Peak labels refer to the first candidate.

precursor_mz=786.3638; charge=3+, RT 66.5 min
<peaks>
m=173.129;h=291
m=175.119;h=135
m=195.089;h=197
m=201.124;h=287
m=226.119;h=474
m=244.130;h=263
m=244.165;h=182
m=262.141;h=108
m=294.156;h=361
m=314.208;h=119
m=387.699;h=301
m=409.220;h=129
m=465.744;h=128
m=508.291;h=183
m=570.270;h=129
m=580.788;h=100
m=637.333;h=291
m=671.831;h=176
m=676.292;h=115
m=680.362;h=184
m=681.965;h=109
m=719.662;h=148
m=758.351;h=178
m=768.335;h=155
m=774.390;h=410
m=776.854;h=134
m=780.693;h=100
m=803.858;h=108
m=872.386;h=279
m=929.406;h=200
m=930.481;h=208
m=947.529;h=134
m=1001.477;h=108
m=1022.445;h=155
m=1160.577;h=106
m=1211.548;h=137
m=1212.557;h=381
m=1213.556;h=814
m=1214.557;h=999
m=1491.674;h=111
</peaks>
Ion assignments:
a2 173.129
y1 175.119
b2 201.124
int. GVH 294.156
b3 314.208
y6 2+ 387.699
y3 409.220
y8 2+ 465.744
y4 508.291
y10 2+ 580.788
y5 637.333
y17 3+ 681.965
y18 3+ 719.662
y6 774.390
precursor-NH3 3+ 780.693
y14 2+ 803.858
y15 2+ 872.386
y16 2+ 929.406
y8 930.481
y17 2+ 1022.445
y10 1160.577
y13 1491.674
Rank 1: SLIWNHDSEDTEGVHEVFSR
Probability: 0.99
Elemental formula: C102H149N29O36 | Monoisotopic mass: 2356.0720 Da | Matched intensity: 47% | Bond coverage: 13 of 19 | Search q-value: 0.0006 | Protein: Heat shock protein 105 kDa (HSPH1, Q92598) | Protein positions: 403-422 | Taxon: Homo sapiens | Residues the ladder does not order: S1-L2, S8-D10, T11-E12, G13-V14, F18-S19

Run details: The material is from Homo sapiens. Recorded for this sample: time: 7 h; method: label-free. The digesting enzyme was trypsin. Fragmentation | HCD.